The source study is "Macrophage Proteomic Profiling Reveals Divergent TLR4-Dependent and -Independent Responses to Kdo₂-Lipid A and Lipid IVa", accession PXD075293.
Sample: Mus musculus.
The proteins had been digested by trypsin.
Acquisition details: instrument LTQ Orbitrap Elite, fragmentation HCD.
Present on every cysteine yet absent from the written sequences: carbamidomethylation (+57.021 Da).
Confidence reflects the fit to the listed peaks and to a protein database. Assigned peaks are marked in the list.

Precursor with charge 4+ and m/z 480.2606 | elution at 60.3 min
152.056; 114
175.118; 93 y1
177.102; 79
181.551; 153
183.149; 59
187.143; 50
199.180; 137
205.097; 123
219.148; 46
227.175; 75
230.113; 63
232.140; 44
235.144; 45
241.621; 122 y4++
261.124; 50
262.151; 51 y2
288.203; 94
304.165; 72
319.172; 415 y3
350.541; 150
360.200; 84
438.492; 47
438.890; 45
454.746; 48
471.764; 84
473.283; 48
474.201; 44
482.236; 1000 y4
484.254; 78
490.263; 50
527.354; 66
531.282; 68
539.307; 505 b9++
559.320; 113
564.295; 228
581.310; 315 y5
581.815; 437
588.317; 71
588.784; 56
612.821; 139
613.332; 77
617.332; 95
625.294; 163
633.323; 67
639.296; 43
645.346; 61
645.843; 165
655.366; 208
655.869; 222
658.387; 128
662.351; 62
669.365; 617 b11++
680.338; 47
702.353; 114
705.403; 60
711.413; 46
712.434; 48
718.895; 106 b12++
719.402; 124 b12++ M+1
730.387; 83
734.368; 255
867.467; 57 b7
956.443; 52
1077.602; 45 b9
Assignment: IDREKPQPIPYVYGSR
Probability: 90%
Modifications: none; Error: +1.3 ppm; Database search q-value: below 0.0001; Residues whose order the peaks leave open: I1-Q7, P8-I9, P10-Y11